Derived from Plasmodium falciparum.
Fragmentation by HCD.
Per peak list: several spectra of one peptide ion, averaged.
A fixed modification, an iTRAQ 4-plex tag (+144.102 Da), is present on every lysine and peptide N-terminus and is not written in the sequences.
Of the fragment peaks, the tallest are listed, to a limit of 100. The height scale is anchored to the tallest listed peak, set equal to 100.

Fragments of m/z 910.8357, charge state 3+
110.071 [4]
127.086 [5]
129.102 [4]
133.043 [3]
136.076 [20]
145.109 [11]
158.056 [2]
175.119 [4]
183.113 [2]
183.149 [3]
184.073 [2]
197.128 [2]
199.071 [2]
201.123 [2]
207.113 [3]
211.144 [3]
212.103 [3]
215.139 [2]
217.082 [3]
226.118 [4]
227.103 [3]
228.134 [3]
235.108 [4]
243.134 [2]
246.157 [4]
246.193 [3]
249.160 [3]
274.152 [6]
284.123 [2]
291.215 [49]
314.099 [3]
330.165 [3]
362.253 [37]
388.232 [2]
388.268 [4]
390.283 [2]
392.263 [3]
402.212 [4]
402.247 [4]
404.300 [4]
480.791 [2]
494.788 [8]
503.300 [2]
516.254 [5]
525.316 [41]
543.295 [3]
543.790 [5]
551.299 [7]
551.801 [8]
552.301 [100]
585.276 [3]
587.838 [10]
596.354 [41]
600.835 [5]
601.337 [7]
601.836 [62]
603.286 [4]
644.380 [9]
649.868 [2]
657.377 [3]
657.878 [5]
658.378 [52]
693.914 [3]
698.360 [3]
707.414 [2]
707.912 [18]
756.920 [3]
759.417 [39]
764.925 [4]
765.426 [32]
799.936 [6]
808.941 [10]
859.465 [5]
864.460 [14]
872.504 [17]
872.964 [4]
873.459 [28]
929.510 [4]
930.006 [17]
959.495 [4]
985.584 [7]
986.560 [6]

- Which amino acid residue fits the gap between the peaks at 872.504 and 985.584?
  The observed gap, 113.080, agrees with the residue mass of leucine or isoleucine (L/I), 113.084.

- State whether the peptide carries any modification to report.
  No modification to report.

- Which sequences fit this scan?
    EQNSLKDVLVDSELLYAYAK 0.99

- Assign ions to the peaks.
  136.076  Y immonium
145.109  whole tag
183.113  internal-SL-H2O
199.071  internal-SE-H2O
201.123  internal-SL
207.113  internal-YA-CO
215.139  internal-EL-CO
217.082  internal-SE
235.108  internal-YA
243.134  internal-EL
246.157  a1
274.152  b1
291.215  y1
330.165  internal-SEL
362.253  y2
388.232  internal-KD
402.212  b2
494.788  b6++
516.254  b3
525.316  y3
543.295  b7-H2O++
543.790  b7-NH3++
552.301  b7++
585.276  b4-H2O
596.354  y4
601.337  y9++
601.836  b8++
603.286  b4
649.868  b9-NH3++
658.378  b9++
698.360  b5-H2O
707.912  b10++
756.920  b11-NH3++
759.417  y5
764.925  y12++
765.426  b11++
799.936  b12-H2O++
808.941  b12++
864.460  b13-H2O++
872.504  y6
873.459  b13++
930.006  b14++
985.584  y7

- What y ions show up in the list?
  y1, y2, y3, y4, y5, y6, y7, y9 and y12.

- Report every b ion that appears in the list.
  b1, b2, b3, b4, b6, b7, b8, b9, b10, b11, b12, b13 and b14.

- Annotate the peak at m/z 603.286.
  m/z 603.286 is labelled b4, which refers to the first 4 residues (EQNS), charge 1+.